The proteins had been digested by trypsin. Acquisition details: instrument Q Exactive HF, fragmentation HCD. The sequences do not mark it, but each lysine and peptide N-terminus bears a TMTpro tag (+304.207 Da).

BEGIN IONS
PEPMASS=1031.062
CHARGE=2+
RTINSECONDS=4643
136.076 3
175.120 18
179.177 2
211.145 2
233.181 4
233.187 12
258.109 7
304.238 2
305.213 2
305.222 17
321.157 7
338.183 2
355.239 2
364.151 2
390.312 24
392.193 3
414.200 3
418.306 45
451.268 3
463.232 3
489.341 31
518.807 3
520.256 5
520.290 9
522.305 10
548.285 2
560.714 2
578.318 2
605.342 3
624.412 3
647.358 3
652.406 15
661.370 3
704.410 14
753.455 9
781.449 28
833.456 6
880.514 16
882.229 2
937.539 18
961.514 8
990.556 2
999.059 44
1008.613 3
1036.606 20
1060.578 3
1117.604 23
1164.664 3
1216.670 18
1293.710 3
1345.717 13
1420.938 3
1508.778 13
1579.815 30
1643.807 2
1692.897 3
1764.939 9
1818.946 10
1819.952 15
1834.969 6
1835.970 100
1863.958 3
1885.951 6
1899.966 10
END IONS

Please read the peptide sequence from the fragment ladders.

The neutral mass calculated from the precursor m/z 1031.062 and charge 2+ is 2060.109 Da.

y ladder, starting at 19.018 for water plus a proton, read from the C-terminus:
y1 175.120: +156.102 = R
y2 338.183: +163.063 = Y
y3 451.268: +113.085 = L/I
y4 522.305: +71.037 = A
y 1643.807: +1121.502 = an unresolved gap
Last y -> MH+ (whole peptide): 417.31 = L/I with the terminal +304.21

b series, reading in from the N-terminus, initial value a proton (1.007):
b1 418.306: +417.299 = L/I with the terminal +304.21
b2 489.341: +71.035 = A
b3 652.406: +163.065 = Y
b4 781.449: +129.043 = E
b5 880.514: +99.065 = V
b6 937.539: +57.025 = G
b7 1036.606: +99.067 = V
b8 1164.664: +128.058 = Q
b9 1293.710: +129.046 = E

b 1293.710 plus y 522.305 differs from the neutral mass plus two protons by 246.11 = a gap consistent with M(+15.99) + V

The steps fix LAYEVGVQE<246.11>ALYR, where a mass stands for residues that they leave open. L is written for L/I.

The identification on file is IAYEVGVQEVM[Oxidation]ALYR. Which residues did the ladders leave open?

246.11: VM[Oxidation], 246.104 by calculation
Its calculated mass is 2060.094 Da, and the precursor gives 2060.109.

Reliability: high
Annotation:
ion	m/z
Imm-Y	136.076
y1	175.120
y2-17	321.157
y2	338.183
AYE internal	364.151
a1	390.312
GVQE internal	414.200
b1	418.306
y3	451.268
b2	489.341
y4	522.305
y5-64	605.342
a3	624.412
b3	652.406
y6-64	704.410
a4	753.455
b4	781.449
y7-64	833.456
b5	880.514
b6	937.539
y8-64	961.514
precursor-64(2+)	999.059
a7	1008.613
b7	1036.606
y9-64	1060.578
y10-64	1117.604
b8	1164.664
y11-64	1216.670
b9	1293.710
y12-64	1345.717
y13-64	1508.778
y14-64	1579.815
y14	1643.807